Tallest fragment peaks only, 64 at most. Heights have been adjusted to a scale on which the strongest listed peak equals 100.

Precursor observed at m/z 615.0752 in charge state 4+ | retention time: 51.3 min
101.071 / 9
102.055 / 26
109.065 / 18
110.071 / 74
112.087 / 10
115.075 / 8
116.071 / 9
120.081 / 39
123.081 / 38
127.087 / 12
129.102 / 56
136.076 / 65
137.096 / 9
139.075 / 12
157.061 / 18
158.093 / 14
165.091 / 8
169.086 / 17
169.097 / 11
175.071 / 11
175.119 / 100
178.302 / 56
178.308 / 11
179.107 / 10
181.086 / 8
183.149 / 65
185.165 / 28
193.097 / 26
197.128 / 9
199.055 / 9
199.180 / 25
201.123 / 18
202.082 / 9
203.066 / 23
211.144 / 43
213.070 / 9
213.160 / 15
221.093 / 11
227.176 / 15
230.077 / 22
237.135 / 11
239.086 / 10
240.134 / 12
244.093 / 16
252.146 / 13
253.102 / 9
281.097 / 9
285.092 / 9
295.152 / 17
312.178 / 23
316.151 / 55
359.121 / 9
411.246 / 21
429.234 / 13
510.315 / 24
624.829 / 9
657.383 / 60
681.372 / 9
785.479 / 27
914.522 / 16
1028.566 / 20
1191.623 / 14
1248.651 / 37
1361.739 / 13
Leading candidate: SDILVNDEPLIGYNEKFVVHR (confident)
Modifications: none
Monoisotopic mass: 2456.2700 Da
Precursor mass error: +0.7 ppm
Cleavages seen: 14 of 20
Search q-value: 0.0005
Observed mass: 2456.272 Da
Residues the ladder does not order: S1-D2, V5-L10
Explained peaks:
101.071 / 9 (?)
102.055 / 26 (imm(E))
109.065 / 18 (?)
110.071 / 74 (imm(H))
112.087 / 10 (imm(R-NH3))
115.075 / 8 (?)
116.071 / 9 (?)
120.081 / 39 (imm(F))
123.081 / 38 (?)
127.087 / 12 (?)
129.102 / 56 (?)
136.076 / 65 (imm(Y))
137.096 / 9 (?)
139.075 / 12 (?)
157.061 / 18 (?)
158.093 / 14 (y1-NH3)
165.091 / 8 (?)
169.086 / 17 (?)
169.097 / 11 (?)
175.071 / 11 (a2)
175.119 / 100 (y1)
178.302 / 56 (?)
178.308 / 11 (?)
179.107 / 10 (?)
181.086 / 8 (?)
183.149 / 65 (internal-PL-CO)
185.165 / 28 (internal-LV-CO)
193.097 / 26 (internal-GY-CO)
197.128 / 9 (?)
199.055 / 9 (?)
199.180 / 25 (internal-IL-CO)
201.123 / 18 (?)
202.082 / 9 (internal-ND-CO)
203.066 / 23 (b2)
211.144 / 43 (internal-PL)
213.070 / 9 (?)
213.160 / 15 (internal-LV)
221.093 / 11 (internal-GY)
227.176 / 15 (internal-IL)
230.077 / 22 (internal-ND)
237.135 / 11 (internal-VH)
239.086 / 10 (?)
240.134 / 12 (?)
244.093 / 16 (internal-NE)
252.146 / 13 (?)
253.102 / 9 (?)
281.097 / 9 (?)
285.092 / 9 (?)
295.152 / 17 (y2-NH3)
312.178 / 23 (y2)
316.151 / 55 (b3)
359.121 / 9 (internal-NDE)
411.246 / 21 (y3)
429.234 / 13 (b4)
510.315 / 24 (y4)
624.829 / 9 (y10^2)
657.383 / 60 (y5)
681.372 / 9 (y11^2)
785.479 / 27 (y6)
914.522 / 16 (y7)
1028.566 / 20 (y8)
1191.623 / 14 (y9)
1248.651 / 37 (y10)
1361.739 / 13 (y11)

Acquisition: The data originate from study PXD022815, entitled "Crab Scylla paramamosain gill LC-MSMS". Species: Scylla paramamosain. The enzyme used for digestion was trypsin. Instrument and fragmentation method: Orbitrap Fusion Lumos, HCD.